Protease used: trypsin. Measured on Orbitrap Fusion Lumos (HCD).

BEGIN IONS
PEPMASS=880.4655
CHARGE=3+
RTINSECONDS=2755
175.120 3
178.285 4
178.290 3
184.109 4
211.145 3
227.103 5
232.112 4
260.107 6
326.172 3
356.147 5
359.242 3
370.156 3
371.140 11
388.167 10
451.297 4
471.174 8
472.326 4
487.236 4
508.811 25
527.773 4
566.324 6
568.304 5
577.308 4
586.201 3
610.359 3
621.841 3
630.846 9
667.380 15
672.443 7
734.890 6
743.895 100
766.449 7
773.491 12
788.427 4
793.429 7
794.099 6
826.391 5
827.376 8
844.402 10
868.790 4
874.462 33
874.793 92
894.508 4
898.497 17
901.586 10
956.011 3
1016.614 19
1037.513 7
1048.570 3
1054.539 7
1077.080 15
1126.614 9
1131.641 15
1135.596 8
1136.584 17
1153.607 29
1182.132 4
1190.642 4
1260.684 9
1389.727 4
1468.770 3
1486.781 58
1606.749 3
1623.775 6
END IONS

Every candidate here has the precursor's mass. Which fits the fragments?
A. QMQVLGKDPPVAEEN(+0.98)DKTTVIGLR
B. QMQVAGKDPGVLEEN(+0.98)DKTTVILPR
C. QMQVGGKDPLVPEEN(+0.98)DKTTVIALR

Candidate C.

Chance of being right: 0.99
Annotation: 175.120 y1 +R, 359.242 y3 +AL, 472.326 y4 +I, 672.443 y6 +TV, 773.491 y7 +T, 901.586 y8 +K, 451.297 y8(2+), 1016.614 y9 +D, 508.811 y9(2+), 1131.641 y10 +N(+0.98), 566.324 y10(2+), 1260.684 y11 +E, 630.846 y11(2+), 1389.727 y12 +E, 1486.781 y13 +P, 743.895 y13(2+), 793.429 y14(2+) +V, 898.497 y16(2+) +PL, 956.011 y17(2+) +D, 1048.570 y19(2+) +GK, 1077.080 y20(2+) +G, 1126.614 y21(2+) +V, 1190.642 y22(2+) +Q, 794.099 y22(3+), 260.107 b2 +QM, 388.167 b3 +Q, 487.236 b4 +V, 844.402 b8, 1054.539 b10 +PL, 527.773 b10(2+), 1153.607 b11 +V, 577.308 b11(2+), 1623.775 b15, 621.841 y11-H2O(2+), 1468.770 y13-H2O, 734.890 y13-H2O(2+), 1182.132 y22-NH3(2+), 370.156 b3-H2O, 371.140 b3-NH3, 826.391 b8-H2O, 827.376 b8-NH3, 1037.513 b10-NH3, 1135.596 b11-H2O, 1136.584 b11-NH3, 568.304 b11-H2O(2+), 1606.749 b15-NH3, 232.112 a2, 874.462 prec-H2O(3+), 874.793 prec-NH3(3+), 211.145 internal-PL, 227.103 internal-PE, 326.172 internal-DPL, 356.147 internal-PEE, 471.174 internal-PEEN(+0.98), 586.201 internal-PEEN(+0.98)D